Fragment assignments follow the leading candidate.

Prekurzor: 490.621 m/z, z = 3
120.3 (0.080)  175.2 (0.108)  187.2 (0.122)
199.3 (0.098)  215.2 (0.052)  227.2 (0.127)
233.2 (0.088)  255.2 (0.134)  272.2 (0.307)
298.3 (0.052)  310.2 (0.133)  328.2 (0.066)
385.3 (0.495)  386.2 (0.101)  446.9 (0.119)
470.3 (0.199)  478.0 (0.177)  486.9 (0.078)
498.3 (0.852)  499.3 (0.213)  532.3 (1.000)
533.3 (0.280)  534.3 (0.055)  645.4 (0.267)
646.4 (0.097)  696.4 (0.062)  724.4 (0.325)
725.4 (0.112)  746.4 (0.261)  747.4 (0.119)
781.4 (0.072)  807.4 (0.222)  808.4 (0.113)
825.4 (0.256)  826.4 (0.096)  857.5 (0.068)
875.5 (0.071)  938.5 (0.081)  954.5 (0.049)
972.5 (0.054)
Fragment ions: 175.2: y1; 532.3: y4; 645.4: y5; 746.4: y6; 875.5: y7; 972.5: y8; 486.9: y8^2+; 498.3: b4; 298.3: b5^2+; 724.4: b6; 825.4: b7; 938.5: b8; 857.5: y7-H2O; 954.5: y8-H2O; 478.0: y8-H2O^2+; 807.4: b7-H2O; 696.4: a6; 255.2: b2-NH3 or y2-NH3; 272.2: y2 or b2; 385.3: y3 or b3; 499.3: b4 isotope; 533.3: y4 isotope; 646.4: y5 isotope; 725.4: b6 isotope; 747.4: y6 isotope; 808.4: b7-H2O isotope; 826.4: b7 isotope
Proposed peptide: RDIIPETLFIPR
How sure: 0.99
Modified residues: none; Molecular formula: C68H112N18O18; Theoretical neutral mass: 1468.8402 Da; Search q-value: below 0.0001; Protein match: Cadherin-10 (Cdh10, P70408); Residues: 688-699; Species: Mus musculus

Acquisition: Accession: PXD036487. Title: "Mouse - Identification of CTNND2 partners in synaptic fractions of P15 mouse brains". The sample derives from Mus musculus. Recorded for this sample: strain: Swiss; material: brain synaptic membrane fraction; time: postnatal day 15. For digestion, trypsin was used. Recorded with HCD fragmentation (instrument: Orbitrap Fusion). Fragment masses are of low resolution, good to about 0.5 m/z.